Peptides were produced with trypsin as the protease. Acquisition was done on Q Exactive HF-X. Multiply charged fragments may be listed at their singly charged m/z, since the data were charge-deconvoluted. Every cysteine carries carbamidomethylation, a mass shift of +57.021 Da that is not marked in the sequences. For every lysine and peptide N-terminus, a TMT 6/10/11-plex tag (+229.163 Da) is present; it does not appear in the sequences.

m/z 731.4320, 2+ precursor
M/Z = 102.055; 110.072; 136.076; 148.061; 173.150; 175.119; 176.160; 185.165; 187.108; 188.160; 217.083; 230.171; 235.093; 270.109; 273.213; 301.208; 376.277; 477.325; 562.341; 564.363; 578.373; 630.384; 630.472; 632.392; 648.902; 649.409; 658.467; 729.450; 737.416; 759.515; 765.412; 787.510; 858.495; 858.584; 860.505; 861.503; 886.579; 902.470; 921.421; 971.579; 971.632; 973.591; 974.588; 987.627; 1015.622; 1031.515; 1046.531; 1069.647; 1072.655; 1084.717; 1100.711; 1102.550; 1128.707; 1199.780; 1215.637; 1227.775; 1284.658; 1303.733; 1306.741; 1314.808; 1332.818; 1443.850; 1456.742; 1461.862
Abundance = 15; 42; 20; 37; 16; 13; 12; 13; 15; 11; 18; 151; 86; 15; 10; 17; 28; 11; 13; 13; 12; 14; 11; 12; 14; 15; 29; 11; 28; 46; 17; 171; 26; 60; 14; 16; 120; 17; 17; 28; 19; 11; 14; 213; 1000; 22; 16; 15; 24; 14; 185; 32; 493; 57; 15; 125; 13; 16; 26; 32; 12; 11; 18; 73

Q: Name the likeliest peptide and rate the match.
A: AKEVELVSE [99%]

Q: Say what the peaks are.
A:
y1 +E	148.06
y2 +S	235.09
b1 +A	301.21
b2 +K	658.47
b3 +E	787.51
b4 +V	886.58
b5 +E	1015.62
b6 +L	1128.71
b7 +V	1227.78
b8 +S	1314.81
y2-H2O	217.08
b8-H2O++	648.90
a1	273.21
a2	630.47
a3	759.52
a4	858.58
a5	987.63
a6	1100.71
a7	1199.78
precursor	1461.86
int(VS)	187.11
Imm-E	102.06
cleaved tag	230.17
b8-H2O++ iso1	649.41